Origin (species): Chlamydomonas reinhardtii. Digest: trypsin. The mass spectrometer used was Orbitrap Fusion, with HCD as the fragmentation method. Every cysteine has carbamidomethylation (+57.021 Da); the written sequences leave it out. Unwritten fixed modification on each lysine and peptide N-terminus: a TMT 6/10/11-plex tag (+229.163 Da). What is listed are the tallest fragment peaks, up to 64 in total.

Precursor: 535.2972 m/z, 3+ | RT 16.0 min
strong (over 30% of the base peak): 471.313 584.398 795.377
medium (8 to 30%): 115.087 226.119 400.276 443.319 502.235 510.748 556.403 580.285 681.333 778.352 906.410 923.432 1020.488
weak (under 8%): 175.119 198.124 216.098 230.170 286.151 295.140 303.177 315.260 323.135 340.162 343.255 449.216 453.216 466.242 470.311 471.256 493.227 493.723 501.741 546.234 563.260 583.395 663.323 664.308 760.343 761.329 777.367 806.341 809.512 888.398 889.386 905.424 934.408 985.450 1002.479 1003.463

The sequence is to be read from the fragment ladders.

The precursor at m/z 535.2972, charge 3+, has a neutral mass of 1602.870 Da.

y series | from C-terminus | start H2O + H+ (19.018):
y1 175.119: +156.101 = R
y2 303.177: +128.058 = Q
y3 466.242: +163.065 = Y
y4 580.285: +114.043 = N
y5 681.333: +101.048 = T
y6 795.377: +114.044 = N
y7 923.432: +128.055 = Q
y8 1020.488: +97.056 = P
Step from the last y ion to MH+: 583.39 = residues not identified by this step

Take a proton (1.007) as the start and read the b series from the N-terminus:
b1 343.255: +342.248 = L/I with the terminal +229.16
b2 400.276: +57.021 = G
b3 471.313: +71.037 = A
b4 584.398: +113.085 = L/I
b6 809.512: +225.114 = a gap consistent with P + Q

The peptide comes out as LGAIPQNTNYQR, calculated mass 1602.868 Da. The steps do not tell L from I, so the letters chosen there are not shown by the ladders.

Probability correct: 99%
Ions assigned: 471.31 [b3+]; 584.40 [b4+]; 795.38 [y6+]; 556.40 [a4+]; 906.41 [y7-NH3+]; 923.43 [y7+]; 226.12 [int PQ]; 681.33 [y5+]; 443.32 [a3+]; 1020.49 [y8+]; 502.24 [y8-NH3++]; 580.29 [y4+]; 778.35 [y6-NH3+]; 510.75 [y8++]; 400.28 [b2+]; 1003.46 [y8-NH3+]; 466.24 [y3+]; 175.12 [y1+]; 198.12 [int PQ-CO]; 777.37 [y6-H2O+]; 340.16 [int PQN]; 809.51 [b6+]; 343.26 [b1+]; 303.18 [y2+]; 905.42 [y7-H2O+]; 230.17 [whole tag]; 286.15 [y2-NH3+]; 216.10 [int NT]; 563.26 [y4-NH3+]; 453.22 [y7-H2O++]; 1002.48 [y8-H2O+]; 501.74 [y8-H2O++]; 315.26 [a1+]; 449.22 [y3-NH3+]; 664.31 [y5-NH3+]; 663.32 [y5-H2O+]